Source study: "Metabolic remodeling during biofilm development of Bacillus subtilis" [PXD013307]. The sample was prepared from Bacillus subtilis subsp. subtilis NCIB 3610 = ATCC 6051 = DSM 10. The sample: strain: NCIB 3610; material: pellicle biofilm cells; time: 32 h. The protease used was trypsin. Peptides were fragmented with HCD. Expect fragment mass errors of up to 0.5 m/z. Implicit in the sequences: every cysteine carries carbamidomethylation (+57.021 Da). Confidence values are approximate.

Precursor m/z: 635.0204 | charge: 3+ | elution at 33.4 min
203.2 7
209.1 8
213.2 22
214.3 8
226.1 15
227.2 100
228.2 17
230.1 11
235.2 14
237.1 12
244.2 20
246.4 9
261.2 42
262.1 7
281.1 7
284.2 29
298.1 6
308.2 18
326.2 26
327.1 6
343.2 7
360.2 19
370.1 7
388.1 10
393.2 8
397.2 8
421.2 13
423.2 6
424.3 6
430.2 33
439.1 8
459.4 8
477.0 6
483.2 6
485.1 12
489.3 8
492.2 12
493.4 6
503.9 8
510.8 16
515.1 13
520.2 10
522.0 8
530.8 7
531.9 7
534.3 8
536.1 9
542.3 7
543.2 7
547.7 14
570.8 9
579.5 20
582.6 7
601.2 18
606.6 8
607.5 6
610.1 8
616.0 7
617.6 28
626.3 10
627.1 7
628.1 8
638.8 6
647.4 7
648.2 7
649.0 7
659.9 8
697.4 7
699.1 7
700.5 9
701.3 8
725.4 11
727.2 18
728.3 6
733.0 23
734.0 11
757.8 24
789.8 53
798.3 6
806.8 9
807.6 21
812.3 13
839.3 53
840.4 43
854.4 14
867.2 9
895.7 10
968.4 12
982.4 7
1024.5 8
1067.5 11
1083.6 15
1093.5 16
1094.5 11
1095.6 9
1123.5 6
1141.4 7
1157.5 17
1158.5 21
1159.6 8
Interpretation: ILVLAVHPHM[+15.9949]ETSVVNK, confident, 99%
Modifications: oxidation on M10; Elemental formula: C85H143N23O24S; Theoretical neutral mass: 1902.0397 Da; Backbone bonds with an ion: 11 of 16; Protein: General stress protein 14 (ywrO, P80871); Residues: 3-19; Precursor neutral mass: 1902.039 Da; Order not shown by the fragments: V6-H7, H9-E11, T12-S13, N16-K17
Matched peaks: [(261.2, "y2+"), (360.2, "y3+"), (459.4, "y4+"), (230.1, "y4++"), (647.4, "y6+"), (530.8, "y9++"), (1157.5, "y10+"), (579.5, "y10++"), (697.4, "y12++"), (733.0, "y13++"), (789.8, "y14++"), (839.3, "y15++"), (895.7, "y16++"), (227.2, "b2+"), (326.2, "b3+"), (343.2, "y3-NH3+"), (209.1, "b2-H2O+")]